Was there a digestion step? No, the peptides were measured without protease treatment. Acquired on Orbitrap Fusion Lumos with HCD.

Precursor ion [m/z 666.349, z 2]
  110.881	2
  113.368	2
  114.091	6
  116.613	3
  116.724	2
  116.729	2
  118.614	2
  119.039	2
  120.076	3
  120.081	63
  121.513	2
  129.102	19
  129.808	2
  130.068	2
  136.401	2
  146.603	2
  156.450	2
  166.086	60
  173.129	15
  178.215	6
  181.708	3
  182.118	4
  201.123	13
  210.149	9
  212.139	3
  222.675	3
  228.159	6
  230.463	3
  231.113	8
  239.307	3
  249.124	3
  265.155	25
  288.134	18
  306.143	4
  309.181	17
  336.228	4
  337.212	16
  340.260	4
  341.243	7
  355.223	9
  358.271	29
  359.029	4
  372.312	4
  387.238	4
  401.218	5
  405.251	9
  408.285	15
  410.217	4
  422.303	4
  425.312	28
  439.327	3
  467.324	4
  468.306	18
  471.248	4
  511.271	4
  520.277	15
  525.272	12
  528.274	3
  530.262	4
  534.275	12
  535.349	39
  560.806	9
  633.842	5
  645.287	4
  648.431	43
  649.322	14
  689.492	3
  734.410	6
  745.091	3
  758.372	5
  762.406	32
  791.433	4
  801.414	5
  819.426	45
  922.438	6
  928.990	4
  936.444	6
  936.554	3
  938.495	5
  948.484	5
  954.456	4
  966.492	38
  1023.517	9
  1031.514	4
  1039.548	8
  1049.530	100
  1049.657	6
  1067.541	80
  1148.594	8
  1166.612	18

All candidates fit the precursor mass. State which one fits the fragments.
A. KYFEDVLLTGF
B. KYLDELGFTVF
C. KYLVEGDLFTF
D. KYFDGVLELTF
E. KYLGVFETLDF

Answer: B, KYLDELGFTVF. b and y ions that find a matching peak: 2 for A, 12 for B, 3 for C, 3 for D and 4 for E.

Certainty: 0.99
Peak labels:
120.081  imm F
166.086  y1
173.129  int(TV-28)
201.123  int(TV)
231.113  int(FT-18)
249.124  int(FT)
265.155  y2
288.134  int(GFT-18)
306.143  int(GFT)
387.238  b3-18
405.251  b3
410.217  b7(2+)
471.248  int(LDEL)
520.277  b4
525.272  b9-18(2+)
534.275  b9(2+)
649.322  b5
734.410  a6
762.406  b6
791.433  a7
801.414  b7-18
819.426  b7
938.495  a8
948.484  b8-18
966.492  b8
1039.548  a9
1049.530  b9-18
1067.541  b9
1148.594  b10-18
1166.612  b10